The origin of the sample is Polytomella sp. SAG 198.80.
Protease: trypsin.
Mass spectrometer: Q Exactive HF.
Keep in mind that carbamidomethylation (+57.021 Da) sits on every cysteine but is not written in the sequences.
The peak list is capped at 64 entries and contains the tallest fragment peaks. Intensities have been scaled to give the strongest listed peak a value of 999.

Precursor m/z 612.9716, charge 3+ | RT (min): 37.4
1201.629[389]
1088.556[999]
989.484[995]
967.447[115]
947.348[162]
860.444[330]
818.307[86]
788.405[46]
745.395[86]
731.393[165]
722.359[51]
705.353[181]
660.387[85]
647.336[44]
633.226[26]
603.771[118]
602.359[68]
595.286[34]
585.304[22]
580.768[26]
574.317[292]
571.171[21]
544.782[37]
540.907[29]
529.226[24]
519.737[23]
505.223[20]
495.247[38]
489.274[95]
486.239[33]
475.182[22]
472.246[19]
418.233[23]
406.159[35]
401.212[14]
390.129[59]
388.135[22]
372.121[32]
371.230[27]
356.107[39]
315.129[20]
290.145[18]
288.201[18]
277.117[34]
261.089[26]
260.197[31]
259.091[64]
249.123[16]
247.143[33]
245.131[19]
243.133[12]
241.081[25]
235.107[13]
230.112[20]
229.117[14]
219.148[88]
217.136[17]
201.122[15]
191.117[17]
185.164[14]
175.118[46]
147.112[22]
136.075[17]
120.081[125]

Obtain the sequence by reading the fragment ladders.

Neutral precursor mass: 1835.893 Da, from m/z 612.9716 at charge 3+.

With water plus a proton (19.018) as the starting point, the y ladder from the C-terminus reads:
y1 175.118: +156.100 = R
y2 290.145: +115.027 = D
y3 418.233: +128.088 = K
y4 489.274: +71.041 = A
y5 602.359: +113.085 = L/I
y6 731.393: +129.034 = E
y7 860.444: +129.051 = E
y8 989.484: +129.040 = E
y9 1088.556: +99.072 = V
y10 1201.629: +113.073 = L/I
Difference between MH+ and the last y ion: 635.27 = a gap (residues unknown)

b series read N-terminus first; origin at a proton (1.007):
b2 247.143: +246.136 = a gap (could be F + V, in either order)
b4 505.223: +258.080 = possibly E + E

Joining the ladders at b 505.223 and y 1201.629: 131.06 = M

Combined: {246.136}{258.080}MLVEEELAKDR. These steps give only the mass of each gap. I and L are not distinguished.

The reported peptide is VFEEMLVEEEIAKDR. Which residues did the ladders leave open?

Gap 246.136 -> VF (246.137)
Gap 258.080 -> EE (258.085)
Calculated mass 1835.898 Da; observed 1835.893 Da.

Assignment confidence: near certain
Explained peaks:
175.12: y1 +R
290.15: y2 +D
418.23: y3 +K
489.27: y4 +A
602.36: y5 +I
731.39: y6 +E
860.44: y7 +E
989.48: y8 +E
495.25: y8(2+)
1088.56: y9 +V
544.78: y9(2+)
1201.63: y10 +L
247.14: b2 +VF
505.22: b4 +EE
401.21: y3-NH3
472.25: y4-NH3
486.24: y8-H2O(2+)
722.36: y12-H2O(2+)
219.15: a2
201.12: internal VE-CO
217.14: internal ML-CO
229.12: internal VE
241.08: internal EE-H2O
243.13: internal EI
245.13: internal ML
249.12: internal FE-CO
259.09: internal EE
261.09: internal EM
277.12: internal FE
372.12: internal EEM-H2O
388.14: internal EEE
390.13: internal EEM
406.16: internal FEE
120.08: imm F